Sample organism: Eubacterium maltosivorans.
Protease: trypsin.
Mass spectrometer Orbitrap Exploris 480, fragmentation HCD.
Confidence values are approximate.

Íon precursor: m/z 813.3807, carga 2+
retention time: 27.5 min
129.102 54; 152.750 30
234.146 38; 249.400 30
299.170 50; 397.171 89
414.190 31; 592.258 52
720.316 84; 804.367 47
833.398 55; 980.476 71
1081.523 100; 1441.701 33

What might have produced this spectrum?
#1 QGLDMTFIQDNESK: near certain, 99%

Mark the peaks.
y9: 1081.52
b4-NH3: 397.17
y6: 720.32
y8: 980.48
y7: 833.40
y1-H2O: 129.10
y5: 592.26
b3: 299.17
p-H2O++: 804.37
y2: 234.15

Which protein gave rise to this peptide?
dTDP-4-dehydrorhamnose 3,5-epimerase (rfbC, A0A4P9C7W0), residues 41 to 54.

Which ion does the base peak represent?
The ion at m/z 1081.523 is y9, corresponding to the last 9 residues (TFIQDNESK), charge 1+.

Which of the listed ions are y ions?
y2, y5, y6, y7, y8 and y9.